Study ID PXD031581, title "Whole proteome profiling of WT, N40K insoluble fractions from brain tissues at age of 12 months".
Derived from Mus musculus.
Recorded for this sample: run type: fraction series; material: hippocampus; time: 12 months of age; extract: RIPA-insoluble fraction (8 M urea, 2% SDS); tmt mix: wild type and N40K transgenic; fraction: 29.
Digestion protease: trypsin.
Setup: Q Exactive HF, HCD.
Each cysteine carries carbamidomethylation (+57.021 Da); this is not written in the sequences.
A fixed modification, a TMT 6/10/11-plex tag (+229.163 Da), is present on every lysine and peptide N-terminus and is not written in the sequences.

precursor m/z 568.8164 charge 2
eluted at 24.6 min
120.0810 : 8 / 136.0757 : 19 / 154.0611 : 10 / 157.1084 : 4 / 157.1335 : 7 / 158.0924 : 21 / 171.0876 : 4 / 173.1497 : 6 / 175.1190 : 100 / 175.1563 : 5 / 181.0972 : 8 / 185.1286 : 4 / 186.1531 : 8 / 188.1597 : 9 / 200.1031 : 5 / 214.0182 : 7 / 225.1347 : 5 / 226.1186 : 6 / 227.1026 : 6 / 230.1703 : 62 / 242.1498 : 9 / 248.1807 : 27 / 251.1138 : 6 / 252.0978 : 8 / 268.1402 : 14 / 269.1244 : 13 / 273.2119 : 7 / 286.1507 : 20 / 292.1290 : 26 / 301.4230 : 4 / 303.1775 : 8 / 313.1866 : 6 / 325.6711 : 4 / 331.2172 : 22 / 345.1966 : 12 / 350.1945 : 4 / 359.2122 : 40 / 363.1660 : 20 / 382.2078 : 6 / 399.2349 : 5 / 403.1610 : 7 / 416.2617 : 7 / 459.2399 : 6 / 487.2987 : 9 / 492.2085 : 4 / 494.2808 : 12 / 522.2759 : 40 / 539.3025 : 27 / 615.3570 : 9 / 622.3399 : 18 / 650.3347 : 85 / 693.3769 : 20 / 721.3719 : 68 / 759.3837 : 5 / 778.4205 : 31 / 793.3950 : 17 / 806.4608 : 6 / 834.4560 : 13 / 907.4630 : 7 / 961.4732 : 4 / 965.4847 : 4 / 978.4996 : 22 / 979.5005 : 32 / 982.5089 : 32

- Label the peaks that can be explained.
  175.12 y1, 303.18 y2, 416.26 y3, 487.30 y4, 615.36 y5, 778.42 y6, 359.21 b1, 522.28 b2, 650.33 b3, 721.37 b4, 834.46 b5, 157.11 y1-H2O, 158.09 y1-NH3, 286.15 y2-NH3, 399.23 y3-NH3, 331.22 a1, 494.28 a2, 622.34 a3, 693.38 a4, 806.46 a5, 157.13 int AL-CO, 185.13 int AL, 200.10 int QA, 242.15 int LQ, 292.13 int YQ, 313.19 int QAL, 363.17 int YQA, 136.08 Y immonium, 230.17 tag ion

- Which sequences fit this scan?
  EYQALQR
Assignment confidence: high
Also possible: -

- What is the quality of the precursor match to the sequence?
  The calculated m/z equals 568.8167; accordingly, the error equals -0.5 ppm.

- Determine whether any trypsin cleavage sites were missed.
  None.

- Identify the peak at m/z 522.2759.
  Peak at m/z 522.2759, assigned b2: the first 2 residues (EY), charge 1+.

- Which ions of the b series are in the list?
  b1, b2, b3, b4 and b5.